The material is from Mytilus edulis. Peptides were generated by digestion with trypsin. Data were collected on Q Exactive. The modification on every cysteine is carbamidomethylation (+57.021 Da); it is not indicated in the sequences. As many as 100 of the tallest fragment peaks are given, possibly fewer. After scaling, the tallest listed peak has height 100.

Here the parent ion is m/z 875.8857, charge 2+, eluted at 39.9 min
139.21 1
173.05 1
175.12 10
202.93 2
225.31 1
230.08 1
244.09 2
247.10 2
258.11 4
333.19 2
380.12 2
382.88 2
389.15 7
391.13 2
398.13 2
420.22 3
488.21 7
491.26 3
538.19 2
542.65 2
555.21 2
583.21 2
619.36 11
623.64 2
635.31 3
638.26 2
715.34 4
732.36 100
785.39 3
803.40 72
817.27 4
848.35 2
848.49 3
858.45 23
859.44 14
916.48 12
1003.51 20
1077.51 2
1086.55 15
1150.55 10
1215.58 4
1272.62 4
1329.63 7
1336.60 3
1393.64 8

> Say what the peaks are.
| m/z | ion |
|---|---|
| 173.05 | b2 |
| 175.12 | y1 |
| 230.08 | b3 |
| 333.19 | y3 |
| 391.13 | GGEM[+15.9949] internal |
| 398.13 | b5-17 |
| 420.22 | y4 |
| 491.26 | y5 |
| 583.21 | b7-18 |
| 635.31 | y7 |
| 715.34 | y8-17 |
| 732.36 | y8 |
| 785.39 | y9-18 |
| 803.40 | y9 |
| 817.27 | b9-18 |
| 916.48 | y10 |
| 1003.51 | y11 |
| 1086.55 | y12-64 |
| 1150.55 | y12 |
| 1272.62 | y14-64 |
| 1329.63 | y15-64 |
| 1336.60 | y14 |
| 1393.64 | y15 |

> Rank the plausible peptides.
DGGQGGEM[+15.9949]SIAPGSASSAR, firm, 99%

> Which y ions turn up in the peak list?
y1, y3, y4, y5, y7, y8, y9, y10, y11, y12, y14 and y15.

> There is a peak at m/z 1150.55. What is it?
m/z 1150.55, ion y12, the last 12 residues (MSIAPGSASSAR), charge 1+.